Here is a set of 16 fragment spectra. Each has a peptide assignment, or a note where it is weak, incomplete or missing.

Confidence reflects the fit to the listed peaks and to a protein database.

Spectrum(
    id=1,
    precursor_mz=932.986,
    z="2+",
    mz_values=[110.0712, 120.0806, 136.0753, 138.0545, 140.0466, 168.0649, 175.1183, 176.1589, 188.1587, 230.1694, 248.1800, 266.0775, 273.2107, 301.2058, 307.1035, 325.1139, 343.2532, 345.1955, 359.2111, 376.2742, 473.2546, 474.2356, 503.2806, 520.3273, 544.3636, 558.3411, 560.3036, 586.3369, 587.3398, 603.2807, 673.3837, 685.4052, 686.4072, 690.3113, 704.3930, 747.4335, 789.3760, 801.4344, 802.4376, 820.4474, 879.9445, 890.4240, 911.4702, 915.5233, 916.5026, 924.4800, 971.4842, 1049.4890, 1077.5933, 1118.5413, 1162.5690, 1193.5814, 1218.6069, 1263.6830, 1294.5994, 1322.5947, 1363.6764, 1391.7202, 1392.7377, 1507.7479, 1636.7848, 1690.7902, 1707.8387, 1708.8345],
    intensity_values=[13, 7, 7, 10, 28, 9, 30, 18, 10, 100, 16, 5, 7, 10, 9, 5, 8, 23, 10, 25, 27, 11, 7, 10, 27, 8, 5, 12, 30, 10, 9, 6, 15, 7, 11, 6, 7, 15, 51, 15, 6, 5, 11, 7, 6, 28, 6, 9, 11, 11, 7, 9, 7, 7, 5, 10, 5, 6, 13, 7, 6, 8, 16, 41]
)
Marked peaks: 175.1183 -> y1 | 230.1694 -> whole tag | 359.2111 -> b1 | 474.2356 -> b2 | 603.2807 -> b3 | 690.3113 -> b4 | 747.4335 -> y7 | 789.3760 -> b5 | 890.4240 -> b6 | 924.4800 -> prec-NH3^2+ | 971.4842 -> b7-H2O | 1118.5413 -> b8 | 1391.7202 -> y13
ID: [+229.1629]-EDESVTVEVVSTVSR [90%]

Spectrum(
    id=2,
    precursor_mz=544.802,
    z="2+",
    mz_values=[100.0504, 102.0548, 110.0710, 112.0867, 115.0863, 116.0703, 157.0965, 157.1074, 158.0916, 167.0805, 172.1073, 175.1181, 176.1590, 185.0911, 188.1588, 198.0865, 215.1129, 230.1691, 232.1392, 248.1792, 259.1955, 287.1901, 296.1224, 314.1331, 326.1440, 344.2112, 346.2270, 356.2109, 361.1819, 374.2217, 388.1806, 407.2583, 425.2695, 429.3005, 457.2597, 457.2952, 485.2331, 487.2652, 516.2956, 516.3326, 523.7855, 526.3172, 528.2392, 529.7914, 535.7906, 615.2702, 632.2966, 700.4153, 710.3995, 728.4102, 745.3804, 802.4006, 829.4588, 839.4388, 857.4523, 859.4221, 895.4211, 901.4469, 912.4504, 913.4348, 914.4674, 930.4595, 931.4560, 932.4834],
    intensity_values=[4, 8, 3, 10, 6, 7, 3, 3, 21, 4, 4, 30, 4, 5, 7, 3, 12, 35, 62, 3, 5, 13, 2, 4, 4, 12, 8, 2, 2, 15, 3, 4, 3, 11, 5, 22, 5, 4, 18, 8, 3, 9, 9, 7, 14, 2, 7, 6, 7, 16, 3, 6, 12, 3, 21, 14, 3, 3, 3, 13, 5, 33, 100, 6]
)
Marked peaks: 102.0548 -> Imm-E | 112.0867 -> Imm-R-NH3 | 157.0965 -> internal SP-CO | 157.1074 -> y1-H2O | 158.0916 -> y1-NH3 | 167.0805 -> internal SP-H2O | 175.1181 -> y1 | 185.0911 -> internal SP | 215.1129 -> y2-NH3 | 230.1691 -> whole tag | 232.1392 -> y2 | 259.1955 -> a1 | 287.1901 -> b1 | 296.1224 -> internal PSE-H2O | 314.1331 -> internal PSE | 344.2112 -> b2 | 361.1819 -> y3 | 429.3005 -> a3 | 457.2952 -> b3 | 526.3172 -> b4-H2O | 528.2392 -> y5-NH3 | 535.7906 -> prec-H2O^2+ | 615.2702 -> y6-NH3 | 632.2966 -> y6 | 700.4153 -> a6 | 710.3995 -> b6-H2O | 728.4102 -> b6 | 745.3804 -> y7 | 802.4006 -> y8 | 829.4588 -> a7 | 839.4388 -> b7-H2O | 857.4523 -> b7 | 914.4674 -> b8
ID: [+229.1629]-GGLSPSEGR [55%]

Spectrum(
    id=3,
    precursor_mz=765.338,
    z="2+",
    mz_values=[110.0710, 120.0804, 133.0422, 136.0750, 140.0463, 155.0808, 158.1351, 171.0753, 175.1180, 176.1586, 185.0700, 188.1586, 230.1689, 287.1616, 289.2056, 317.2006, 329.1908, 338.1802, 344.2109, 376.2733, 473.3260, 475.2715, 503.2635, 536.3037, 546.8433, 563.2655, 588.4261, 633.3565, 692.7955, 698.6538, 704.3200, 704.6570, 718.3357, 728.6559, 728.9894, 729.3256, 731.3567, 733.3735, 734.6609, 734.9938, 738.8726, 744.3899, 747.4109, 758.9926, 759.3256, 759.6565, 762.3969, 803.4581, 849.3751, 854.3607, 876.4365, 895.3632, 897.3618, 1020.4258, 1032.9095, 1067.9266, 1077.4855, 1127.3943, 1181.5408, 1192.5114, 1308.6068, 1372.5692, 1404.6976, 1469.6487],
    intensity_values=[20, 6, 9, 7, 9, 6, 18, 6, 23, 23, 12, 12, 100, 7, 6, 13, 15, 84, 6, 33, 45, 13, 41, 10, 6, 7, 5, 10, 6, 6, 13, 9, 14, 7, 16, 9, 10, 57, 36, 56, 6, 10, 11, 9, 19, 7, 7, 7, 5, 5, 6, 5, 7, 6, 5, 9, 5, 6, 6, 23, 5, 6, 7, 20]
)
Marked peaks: no assignments
ID: unidentified

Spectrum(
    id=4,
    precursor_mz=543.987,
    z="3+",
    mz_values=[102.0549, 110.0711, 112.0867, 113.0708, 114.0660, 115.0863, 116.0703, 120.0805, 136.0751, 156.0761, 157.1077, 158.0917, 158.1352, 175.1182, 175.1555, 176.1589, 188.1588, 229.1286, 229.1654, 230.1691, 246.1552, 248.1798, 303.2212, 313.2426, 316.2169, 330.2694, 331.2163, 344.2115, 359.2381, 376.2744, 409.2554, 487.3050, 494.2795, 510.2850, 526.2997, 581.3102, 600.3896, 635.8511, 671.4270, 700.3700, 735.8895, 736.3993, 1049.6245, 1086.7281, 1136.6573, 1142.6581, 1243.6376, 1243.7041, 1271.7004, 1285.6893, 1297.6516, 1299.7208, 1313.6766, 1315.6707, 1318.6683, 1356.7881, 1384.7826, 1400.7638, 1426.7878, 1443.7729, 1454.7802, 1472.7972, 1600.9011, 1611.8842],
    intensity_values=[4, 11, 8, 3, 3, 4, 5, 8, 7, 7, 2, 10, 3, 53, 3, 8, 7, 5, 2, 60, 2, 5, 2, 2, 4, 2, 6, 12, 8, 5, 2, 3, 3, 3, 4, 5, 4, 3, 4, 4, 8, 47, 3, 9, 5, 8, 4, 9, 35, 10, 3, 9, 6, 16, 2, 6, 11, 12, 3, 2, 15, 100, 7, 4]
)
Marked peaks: 102.0549 -> Imm-E | 112.0867 -> Imm-R-NH3 | 120.0805 -> Imm-F | 136.0751 -> Imm-Y | 157.1077 -> y1-H2O | 158.0917 -> y1-NH3 | 175.1182 -> y1 | 229.1286 -> y2-NH3 | 230.1691 -> whole tag | 246.1552 -> y2 | 303.2212 -> a1 | 331.2163 -> b1 | 359.2381 -> y3 | 494.2795 -> b2 | 581.3102 -> b3 | 1049.6245 -> y7 | 1136.6573 -> y8 | 1142.6581 -> b6 | 1243.7041 -> a7 | 1271.7004 -> b7 | 1299.7208 -> y9 | 1356.7881 -> a8 | 1384.7826 -> b8
ID: [+229.1629]-TYSFK[+229.1629]GELAR [75%]

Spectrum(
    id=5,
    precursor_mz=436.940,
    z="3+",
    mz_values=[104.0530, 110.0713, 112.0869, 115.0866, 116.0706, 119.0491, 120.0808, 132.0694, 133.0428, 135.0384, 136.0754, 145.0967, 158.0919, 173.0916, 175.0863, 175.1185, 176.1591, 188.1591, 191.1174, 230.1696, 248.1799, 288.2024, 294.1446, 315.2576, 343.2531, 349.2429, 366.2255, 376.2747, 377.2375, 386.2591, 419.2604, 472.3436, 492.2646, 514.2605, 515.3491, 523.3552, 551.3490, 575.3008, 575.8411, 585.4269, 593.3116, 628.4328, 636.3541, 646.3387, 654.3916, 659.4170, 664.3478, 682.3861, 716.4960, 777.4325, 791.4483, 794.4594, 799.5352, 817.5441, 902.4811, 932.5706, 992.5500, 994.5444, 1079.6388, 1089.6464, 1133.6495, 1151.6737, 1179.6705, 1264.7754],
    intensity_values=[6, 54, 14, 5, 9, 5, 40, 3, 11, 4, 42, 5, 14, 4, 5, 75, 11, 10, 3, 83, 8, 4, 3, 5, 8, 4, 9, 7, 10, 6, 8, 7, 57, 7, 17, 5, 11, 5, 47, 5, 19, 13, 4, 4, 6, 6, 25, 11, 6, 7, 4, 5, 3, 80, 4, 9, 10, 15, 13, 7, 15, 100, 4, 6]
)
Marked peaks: 112.0869 -> Imm-R-NH3 | 120.0808 -> Imm-F | 230.1696 -> whole tag | 349.2429 -> a1 | 376.2747 -> y1 | 377.2375 -> b1 | 515.3491 -> y2-NH3 | 575.3008 -> b3-H2O | 593.3116 -> b3 | 628.4328 -> y3-NH3 | 636.3541 -> a4 | 646.3387 -> b4-H2O | 664.3478 -> b4 | 716.4960 -> y4 | 777.4325 -> b5 | 932.5706 -> y6
ID: [+229.1629]-FSEALRK[+229.1629] [75%]

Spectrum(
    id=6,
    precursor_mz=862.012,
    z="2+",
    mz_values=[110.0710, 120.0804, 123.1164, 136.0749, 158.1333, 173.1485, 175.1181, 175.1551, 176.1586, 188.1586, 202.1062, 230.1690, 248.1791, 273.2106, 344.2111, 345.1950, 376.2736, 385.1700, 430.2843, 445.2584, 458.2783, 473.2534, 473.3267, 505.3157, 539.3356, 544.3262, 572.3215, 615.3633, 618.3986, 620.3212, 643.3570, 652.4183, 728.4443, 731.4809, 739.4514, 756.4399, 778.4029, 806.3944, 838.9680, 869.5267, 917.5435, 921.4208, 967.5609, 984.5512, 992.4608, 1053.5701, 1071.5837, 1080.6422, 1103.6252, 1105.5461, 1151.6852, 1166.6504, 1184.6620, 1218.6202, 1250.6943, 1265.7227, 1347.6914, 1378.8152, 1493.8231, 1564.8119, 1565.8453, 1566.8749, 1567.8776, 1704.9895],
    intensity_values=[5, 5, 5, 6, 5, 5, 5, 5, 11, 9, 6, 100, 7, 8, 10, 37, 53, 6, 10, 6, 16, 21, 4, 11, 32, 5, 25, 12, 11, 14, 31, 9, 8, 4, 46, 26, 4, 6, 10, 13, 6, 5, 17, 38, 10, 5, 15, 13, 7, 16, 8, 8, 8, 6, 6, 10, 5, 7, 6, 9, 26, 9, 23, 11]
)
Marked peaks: no assignments
ID: unknown

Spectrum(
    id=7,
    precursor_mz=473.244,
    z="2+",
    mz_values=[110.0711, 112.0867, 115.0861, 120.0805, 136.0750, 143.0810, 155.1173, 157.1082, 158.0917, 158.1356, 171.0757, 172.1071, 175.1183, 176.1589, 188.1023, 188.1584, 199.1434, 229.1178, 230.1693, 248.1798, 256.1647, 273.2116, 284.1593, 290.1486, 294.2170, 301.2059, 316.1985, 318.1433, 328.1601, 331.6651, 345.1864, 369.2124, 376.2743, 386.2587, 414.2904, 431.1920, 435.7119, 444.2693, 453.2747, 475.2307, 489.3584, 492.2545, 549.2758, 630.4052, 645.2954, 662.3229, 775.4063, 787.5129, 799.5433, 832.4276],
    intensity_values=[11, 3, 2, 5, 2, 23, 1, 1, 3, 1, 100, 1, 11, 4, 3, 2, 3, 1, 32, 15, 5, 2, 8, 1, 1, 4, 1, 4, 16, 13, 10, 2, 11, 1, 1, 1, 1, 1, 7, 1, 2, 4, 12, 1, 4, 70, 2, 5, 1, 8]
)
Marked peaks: no assignments
ID: unidentified

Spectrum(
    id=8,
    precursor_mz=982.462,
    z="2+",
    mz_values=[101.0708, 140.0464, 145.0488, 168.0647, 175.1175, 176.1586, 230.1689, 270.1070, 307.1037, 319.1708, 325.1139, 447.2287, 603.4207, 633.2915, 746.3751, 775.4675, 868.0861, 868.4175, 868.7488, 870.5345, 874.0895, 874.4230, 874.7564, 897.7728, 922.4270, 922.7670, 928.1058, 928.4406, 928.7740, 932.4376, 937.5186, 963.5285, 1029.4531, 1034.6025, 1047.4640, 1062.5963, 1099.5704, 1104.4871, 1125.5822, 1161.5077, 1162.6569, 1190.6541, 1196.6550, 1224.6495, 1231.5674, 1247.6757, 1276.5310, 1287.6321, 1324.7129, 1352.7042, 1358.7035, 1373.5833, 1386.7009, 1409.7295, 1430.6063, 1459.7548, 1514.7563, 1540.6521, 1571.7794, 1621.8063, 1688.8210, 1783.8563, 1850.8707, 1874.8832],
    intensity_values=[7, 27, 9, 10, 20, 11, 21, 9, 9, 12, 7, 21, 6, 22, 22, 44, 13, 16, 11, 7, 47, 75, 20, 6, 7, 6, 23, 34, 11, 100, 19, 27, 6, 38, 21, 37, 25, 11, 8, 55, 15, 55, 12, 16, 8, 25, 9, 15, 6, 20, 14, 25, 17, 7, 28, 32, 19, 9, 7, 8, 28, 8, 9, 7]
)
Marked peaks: no assignments
ID: unidentified

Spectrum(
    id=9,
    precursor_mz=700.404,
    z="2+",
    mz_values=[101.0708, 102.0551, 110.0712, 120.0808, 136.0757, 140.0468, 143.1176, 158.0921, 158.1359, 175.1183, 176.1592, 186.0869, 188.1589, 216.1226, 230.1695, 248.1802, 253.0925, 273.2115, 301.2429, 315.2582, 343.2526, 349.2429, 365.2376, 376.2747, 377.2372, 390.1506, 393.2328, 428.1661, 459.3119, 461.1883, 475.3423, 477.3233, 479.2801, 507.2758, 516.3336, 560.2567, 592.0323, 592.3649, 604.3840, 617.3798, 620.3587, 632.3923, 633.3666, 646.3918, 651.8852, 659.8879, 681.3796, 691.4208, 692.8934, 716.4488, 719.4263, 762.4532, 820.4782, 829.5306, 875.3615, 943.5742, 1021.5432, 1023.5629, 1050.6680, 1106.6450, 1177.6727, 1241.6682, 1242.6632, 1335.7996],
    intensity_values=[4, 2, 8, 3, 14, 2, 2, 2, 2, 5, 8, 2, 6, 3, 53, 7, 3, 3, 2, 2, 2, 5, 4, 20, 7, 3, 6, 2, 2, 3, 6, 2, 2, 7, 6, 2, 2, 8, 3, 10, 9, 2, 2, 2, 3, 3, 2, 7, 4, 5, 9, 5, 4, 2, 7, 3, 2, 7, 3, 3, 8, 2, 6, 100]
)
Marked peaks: 136.0757 -> Imm-Y | 230.1695 -> whole tag | 365.2376 -> a1 | 376.2747 -> y1 | 393.2328 -> b1 | 459.3119 -> y2-CH4SO | 479.2801 -> a2 | 507.2758 -> b2 | 516.3336 -> y3-CH4SO | 592.3649 -> a3 | 617.3798 -> y4-CH4SO | 620.3587 -> b3 | 681.3796 -> y4 | 716.4488 -> y5-CH4SO | 719.4263 -> b4 | 820.4782 -> b5 | 829.5306 -> y6-CH4SO | 943.5742 -> y7-CH4SO
ID: [+229.1629]-YNLVTGM[+15.9949]K[+229.1629] [80%]

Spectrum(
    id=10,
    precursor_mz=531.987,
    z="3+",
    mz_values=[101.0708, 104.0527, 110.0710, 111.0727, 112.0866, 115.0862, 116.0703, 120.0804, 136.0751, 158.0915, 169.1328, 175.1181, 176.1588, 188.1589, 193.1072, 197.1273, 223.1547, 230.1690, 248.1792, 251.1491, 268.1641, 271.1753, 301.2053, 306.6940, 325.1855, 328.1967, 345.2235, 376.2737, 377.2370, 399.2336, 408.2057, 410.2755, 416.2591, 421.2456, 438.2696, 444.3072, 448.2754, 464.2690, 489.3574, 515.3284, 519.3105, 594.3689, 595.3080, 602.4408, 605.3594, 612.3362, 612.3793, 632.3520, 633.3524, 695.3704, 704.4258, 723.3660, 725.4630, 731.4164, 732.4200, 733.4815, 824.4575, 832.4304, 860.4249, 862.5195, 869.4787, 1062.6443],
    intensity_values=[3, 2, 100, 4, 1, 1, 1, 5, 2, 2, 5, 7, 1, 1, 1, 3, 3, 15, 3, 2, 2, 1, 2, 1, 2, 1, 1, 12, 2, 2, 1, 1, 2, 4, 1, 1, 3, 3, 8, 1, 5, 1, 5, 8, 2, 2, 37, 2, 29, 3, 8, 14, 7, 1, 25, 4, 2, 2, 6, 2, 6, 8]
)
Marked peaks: 110.0710 -> Imm-H | 111.0727 -> Imm-H isotope | 112.0866 -> Imm-R-NH3 | 120.0804 -> Imm-F | 158.0915 -> y1-NH3 | 169.1328 -> internal PV-CO | 175.1181 -> y1 | 197.1273 -> internal PV | 223.1547 -> internal HL-CO | 230.1690 -> whole tag | 251.1491 -> internal HL | 268.1641 -> internal PVA | 271.1753 -> y2-NH3 | 301.2053 -> b1 | 306.6940 -> y6^2+ | 325.1855 -> internal PVAG | 328.1967 -> y3-NH3 | 345.2235 -> y3 | 399.2336 -> y4-NH3 | 416.2591 -> y4 | 438.2696 -> internal PVAGL | 448.2754 -> b2 | 515.3284 -> y5 | 519.3105 -> b3 | 605.3594 -> a4 | 612.3793 -> y6 | 633.3524 -> b4 | 704.4258 -> a5 | 725.4630 -> y7 | 732.4200 -> b5 | 862.5195 -> y8 | 869.4787 -> b6
ID: [+229.1629]-AFANVHLPVAGLR [99%]

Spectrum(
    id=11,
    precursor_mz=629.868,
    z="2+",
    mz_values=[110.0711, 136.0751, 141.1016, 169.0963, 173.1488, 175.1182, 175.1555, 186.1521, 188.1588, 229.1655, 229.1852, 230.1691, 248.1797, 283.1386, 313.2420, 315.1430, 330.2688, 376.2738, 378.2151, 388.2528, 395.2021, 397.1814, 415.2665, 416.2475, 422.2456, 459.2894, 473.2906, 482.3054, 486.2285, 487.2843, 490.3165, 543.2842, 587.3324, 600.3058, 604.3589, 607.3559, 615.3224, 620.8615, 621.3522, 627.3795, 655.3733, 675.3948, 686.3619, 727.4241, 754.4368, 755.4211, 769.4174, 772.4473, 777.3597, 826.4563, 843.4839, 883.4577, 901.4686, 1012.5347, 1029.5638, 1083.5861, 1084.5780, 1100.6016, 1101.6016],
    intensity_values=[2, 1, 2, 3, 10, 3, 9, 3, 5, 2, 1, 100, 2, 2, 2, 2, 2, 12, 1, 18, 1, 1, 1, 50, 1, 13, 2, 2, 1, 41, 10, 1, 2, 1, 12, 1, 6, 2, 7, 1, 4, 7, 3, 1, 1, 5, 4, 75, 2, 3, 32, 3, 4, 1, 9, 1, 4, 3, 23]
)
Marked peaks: no assignments
ID: not identified

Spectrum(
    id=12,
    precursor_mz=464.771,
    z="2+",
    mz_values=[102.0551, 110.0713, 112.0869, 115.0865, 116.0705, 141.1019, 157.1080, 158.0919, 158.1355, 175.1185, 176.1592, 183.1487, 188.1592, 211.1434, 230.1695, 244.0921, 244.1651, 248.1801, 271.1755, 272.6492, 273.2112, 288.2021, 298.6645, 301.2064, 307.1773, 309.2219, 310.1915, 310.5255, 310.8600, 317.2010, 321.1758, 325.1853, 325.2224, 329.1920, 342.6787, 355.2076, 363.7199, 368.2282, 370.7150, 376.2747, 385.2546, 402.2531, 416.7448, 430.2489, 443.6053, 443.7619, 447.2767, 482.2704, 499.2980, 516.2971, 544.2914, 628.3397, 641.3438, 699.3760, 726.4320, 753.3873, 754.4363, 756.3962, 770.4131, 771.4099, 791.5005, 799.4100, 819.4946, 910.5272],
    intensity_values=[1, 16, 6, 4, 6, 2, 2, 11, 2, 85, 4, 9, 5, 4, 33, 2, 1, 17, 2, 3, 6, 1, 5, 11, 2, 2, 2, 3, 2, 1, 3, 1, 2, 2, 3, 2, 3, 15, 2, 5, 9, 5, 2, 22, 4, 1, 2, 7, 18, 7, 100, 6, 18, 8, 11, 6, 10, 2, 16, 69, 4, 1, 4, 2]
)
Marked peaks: no assignments
ID: unidentified

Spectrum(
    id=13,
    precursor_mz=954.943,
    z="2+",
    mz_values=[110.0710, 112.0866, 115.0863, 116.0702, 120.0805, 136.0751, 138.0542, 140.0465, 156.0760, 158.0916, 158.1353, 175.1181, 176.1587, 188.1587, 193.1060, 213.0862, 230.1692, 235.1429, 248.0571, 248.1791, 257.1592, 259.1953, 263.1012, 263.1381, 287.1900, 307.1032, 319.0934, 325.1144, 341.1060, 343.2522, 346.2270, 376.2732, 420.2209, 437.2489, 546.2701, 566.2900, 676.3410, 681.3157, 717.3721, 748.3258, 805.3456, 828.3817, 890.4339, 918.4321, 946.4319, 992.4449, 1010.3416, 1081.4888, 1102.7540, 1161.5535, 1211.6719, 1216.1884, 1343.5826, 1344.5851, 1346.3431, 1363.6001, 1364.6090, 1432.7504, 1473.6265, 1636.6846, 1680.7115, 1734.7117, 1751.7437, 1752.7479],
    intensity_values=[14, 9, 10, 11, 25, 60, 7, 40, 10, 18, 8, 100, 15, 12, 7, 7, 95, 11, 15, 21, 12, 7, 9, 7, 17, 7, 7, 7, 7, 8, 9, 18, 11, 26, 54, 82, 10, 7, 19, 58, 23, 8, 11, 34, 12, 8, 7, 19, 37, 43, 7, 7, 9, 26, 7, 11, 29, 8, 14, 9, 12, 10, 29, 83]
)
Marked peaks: 112.0866 -> Imm-R-NH3 | 120.0805 -> Imm-F | 136.0751 -> Imm-Y | 158.0916 -> y1-NH3 | 175.1181 -> y1 | 230.1692 -> whole tag | 235.1429 -> internal YV-CO | 257.1592 -> y2-NH3 | 259.1953 -> a1 | 263.1012 -> internal FD | 263.1381 -> internal YV | 287.1900 -> b1 | 346.2270 -> a2 | 420.2209 -> y3-NH3 | 437.2489 -> y3 | 546.2701 -> b4 | 566.2900 -> y4 | 681.3157 -> y5 | 748.3258 -> b6 | 805.3456 -> b7 | 828.3817 -> y6 | 890.4339 -> a8 | 918.4321 -> b8 | 946.4319 -> prec-NH3^2+ | 1081.4888 -> b9 | 1161.5535 -> y9 | 1343.5826 -> b11 | 1363.6001 -> y11
ID: [+229.1629]-GSGDSDGLYFDEYVR [99%]

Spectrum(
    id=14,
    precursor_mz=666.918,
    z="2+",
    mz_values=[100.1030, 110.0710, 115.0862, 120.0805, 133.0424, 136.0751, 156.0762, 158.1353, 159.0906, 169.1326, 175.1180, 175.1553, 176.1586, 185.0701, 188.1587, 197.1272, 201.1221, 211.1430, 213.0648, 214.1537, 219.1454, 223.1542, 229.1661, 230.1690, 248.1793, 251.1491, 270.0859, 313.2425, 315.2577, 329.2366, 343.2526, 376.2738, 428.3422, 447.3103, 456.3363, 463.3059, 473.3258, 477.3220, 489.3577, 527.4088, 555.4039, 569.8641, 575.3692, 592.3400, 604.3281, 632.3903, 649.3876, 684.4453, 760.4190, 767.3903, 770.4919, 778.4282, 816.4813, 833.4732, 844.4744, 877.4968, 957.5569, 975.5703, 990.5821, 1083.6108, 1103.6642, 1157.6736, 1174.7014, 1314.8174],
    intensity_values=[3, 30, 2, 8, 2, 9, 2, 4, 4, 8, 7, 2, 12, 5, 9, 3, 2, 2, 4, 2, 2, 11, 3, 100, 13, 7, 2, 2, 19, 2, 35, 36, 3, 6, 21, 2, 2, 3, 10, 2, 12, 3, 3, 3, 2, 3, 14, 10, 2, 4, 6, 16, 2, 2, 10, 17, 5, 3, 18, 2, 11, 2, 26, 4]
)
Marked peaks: 133.0424 -> Imm-C(cam) | 230.1690 -> whole tag | 315.2577 -> a1 | 343.2526 -> b1 | 376.2738 -> y1 | 428.3422 -> a2 | 456.3363 -> b2 | 489.3577 -> y2 | 527.4088 -> a3 | 555.4039 -> b3 | 649.3876 -> y3 | 684.4453 -> b4 | 760.4190 -> y4-H2O | 778.4282 -> y4 | 816.4813 -> a5 | 844.4744 -> b5 | 877.4968 -> y5 | 957.5569 -> b6 | 990.5821 -> y6
ID: [+229.1629]-LLVEC[+57.0215]LK[+229.1629] [95%]

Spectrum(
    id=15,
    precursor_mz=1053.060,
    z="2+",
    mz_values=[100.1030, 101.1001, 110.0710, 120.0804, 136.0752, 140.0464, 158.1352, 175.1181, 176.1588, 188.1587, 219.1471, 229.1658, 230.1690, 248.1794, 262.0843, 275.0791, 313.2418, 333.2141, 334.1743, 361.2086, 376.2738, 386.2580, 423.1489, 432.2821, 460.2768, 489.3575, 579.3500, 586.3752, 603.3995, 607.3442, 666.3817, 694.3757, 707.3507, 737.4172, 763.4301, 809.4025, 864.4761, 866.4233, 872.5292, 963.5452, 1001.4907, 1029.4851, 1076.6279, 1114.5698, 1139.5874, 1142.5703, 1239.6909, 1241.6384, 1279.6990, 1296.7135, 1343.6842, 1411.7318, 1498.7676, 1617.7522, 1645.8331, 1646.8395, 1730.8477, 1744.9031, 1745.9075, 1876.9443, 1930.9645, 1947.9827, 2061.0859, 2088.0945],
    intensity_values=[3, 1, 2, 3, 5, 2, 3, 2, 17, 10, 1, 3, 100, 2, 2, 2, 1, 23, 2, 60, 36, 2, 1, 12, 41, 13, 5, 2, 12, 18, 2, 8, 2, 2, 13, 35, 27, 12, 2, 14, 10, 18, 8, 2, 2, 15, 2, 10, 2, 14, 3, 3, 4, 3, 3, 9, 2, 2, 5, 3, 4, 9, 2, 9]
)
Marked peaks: no assignments
ID: none found

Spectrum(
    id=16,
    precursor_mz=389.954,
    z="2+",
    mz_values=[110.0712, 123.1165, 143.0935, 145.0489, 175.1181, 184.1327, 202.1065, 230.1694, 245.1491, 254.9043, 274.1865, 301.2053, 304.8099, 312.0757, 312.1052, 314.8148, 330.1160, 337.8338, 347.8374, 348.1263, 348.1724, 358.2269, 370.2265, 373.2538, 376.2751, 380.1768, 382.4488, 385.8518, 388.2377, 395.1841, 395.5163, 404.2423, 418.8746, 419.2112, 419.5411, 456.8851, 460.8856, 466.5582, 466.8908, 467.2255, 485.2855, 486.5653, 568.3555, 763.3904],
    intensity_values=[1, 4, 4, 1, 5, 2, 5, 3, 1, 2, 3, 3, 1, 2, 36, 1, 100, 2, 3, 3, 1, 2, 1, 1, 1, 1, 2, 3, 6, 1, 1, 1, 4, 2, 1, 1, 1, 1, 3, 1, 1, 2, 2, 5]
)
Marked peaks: no assignments
ID: none found

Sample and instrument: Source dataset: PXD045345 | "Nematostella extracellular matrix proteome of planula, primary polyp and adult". The biological source of the sample is Nematostella vectensis. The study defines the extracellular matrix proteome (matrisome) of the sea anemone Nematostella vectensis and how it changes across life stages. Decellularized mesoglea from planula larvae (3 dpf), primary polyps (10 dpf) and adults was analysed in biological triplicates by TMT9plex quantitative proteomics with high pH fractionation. The digesting enzyme was trypsin. Spectra from Q Exactive.